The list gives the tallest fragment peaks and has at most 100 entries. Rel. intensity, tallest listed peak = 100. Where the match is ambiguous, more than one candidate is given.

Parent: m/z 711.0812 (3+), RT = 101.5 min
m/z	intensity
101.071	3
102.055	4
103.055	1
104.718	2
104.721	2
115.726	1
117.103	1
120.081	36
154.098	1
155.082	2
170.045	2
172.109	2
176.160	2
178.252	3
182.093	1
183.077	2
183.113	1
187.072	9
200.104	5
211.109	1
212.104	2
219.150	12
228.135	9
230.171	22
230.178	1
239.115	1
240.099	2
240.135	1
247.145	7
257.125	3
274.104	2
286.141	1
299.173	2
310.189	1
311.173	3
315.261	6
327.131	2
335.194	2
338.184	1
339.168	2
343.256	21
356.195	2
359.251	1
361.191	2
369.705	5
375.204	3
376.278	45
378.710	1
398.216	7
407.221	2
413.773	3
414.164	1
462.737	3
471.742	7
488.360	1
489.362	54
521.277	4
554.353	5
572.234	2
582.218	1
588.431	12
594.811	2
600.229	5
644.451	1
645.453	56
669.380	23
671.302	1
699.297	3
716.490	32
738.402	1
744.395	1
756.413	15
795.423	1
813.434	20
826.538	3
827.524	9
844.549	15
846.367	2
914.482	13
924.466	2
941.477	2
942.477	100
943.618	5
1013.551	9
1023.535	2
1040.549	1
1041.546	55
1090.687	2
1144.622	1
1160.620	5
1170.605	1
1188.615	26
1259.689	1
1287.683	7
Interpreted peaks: 376.278 y1 +K[+229.1629] | 489.362 y2 +I | 588.431 y3 +V | 645.453 y4 +G | 716.490 y5 +A | 844.549 y6 +Q | 943.618 y7 +V | 1090.687 y8 +F | 343.256 b1 +[+229.1629]-L | 554.353 b3 +PN | 669.380 b4 +D | 756.413 b5 +S | 813.434 b6 +G | 942.477 b7 +E | 1041.546 b8 +V | 1188.615 b9 +F | 1287.683 b10 +V | 359.251 y1-NH3 | 827.524 y6-NH3 | 738.402 b5-H2O | 795.423 b6-H2O | 924.466 b7-H2O | 1023.535 b8-H2O | 1170.605 b9-H2O | 315.261 a1 | 914.482 a7 | 1013.551 a8 | 1160.620 a9 | 1259.689 a10 | 172.109 int. QA-CO | 187.072 int. GE | 200.104 int. QA | 212.104 int. PN | 219.150 int. VF-CO | 228.135 int. VQ | 247.145 int. VF | 257.125 int. QAG | 274.104 int. SGE | 286.141 int. GEV | 299.173 int. VQA | 327.131 int. PND | 356.195 int. VQAG | 375.204 int. FVQ | 414.164 int. PNDS | 600.229 int. PNDSGE | 101.071 imm Q | 102.055 imm E | 120.081 imm F | 230.171 tag ion
Assignment: [+229.1629]-LPNDSGEVFVQAGVIK[+229.1629], probability 99%
Mods: a TMT 6/10/11-plex tag on the N-terminus and a TMT 6/10/11-plex tag on K16
Chemical formula: C91[13C]8H161N21[15N]2O28
Error: +6.0 ppm
Taxon: Desulfitobacterium hafniense

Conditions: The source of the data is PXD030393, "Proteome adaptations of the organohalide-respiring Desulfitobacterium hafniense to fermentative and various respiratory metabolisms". The sample is from Desulfitobacterium hafniense DCB-2. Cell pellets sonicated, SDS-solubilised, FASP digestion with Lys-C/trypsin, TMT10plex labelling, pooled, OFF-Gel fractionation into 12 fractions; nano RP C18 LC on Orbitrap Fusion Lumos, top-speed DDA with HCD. Recorded for this sample: strain: DCB-2; material: cells; extract: OFF-Gel peptide fraction; fraction: 02. Digest: trypsin. Measured on Orbitrap Fusion Lumos (HCD).